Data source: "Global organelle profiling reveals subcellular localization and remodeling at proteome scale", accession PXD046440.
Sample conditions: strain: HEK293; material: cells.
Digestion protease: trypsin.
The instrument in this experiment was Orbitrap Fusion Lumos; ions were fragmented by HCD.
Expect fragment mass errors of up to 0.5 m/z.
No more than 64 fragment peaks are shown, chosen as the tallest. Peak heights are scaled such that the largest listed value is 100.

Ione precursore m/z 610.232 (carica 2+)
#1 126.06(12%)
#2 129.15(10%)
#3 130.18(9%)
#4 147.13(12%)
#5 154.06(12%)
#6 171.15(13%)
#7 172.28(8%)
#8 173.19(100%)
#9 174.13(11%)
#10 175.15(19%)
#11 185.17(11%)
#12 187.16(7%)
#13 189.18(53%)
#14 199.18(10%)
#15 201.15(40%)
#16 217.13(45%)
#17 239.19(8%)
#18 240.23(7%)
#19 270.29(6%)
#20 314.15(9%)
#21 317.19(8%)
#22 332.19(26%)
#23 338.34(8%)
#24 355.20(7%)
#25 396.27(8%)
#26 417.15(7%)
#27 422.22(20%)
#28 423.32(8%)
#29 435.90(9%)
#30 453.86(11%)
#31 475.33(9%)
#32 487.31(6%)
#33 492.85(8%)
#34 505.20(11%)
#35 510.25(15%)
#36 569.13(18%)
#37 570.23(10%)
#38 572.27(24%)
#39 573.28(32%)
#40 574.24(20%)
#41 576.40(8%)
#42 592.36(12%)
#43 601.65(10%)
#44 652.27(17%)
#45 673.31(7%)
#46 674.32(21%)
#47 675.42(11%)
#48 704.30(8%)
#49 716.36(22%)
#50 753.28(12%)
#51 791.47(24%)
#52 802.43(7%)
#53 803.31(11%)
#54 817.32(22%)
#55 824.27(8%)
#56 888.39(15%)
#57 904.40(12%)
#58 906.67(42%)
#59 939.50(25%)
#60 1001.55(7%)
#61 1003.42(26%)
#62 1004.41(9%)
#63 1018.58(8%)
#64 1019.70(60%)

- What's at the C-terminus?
  Lysine, symbol K.

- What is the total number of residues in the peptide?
  10 residues.

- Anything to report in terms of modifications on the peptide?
  Yes. Mods: oxidation on M7 and carbamidomethylation on C8.

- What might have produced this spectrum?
  * SEDATFM(+15.99)C(+57.02)DK | very high, 99%

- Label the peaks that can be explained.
  y1-H2O = 129.15; y1 = 147.13; a2 = 189.18; b2-H2O = 199.18; b2 = 217.13; b3-H2O = 314.15; b3 = 332.19; y3 = 422.22; y4 = 569.13; y5 = 716.36; y6 = 817.32; y7 = 888.39; y8 = 1003.42; y8 13C = 1004.41

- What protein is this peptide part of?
  Transcriptional repressor NF-X1 (NFX1, Q12986, Homo sapiens), residues 677 to 686.

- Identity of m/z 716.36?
  The ion at m/z 716.36 is y5, corresponding to the last 5 residues (FMCDK), charge 1+.

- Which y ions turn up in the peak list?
  y1, y3, y4, y5, y6, y7 and y8.

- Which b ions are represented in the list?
  b2 and b3.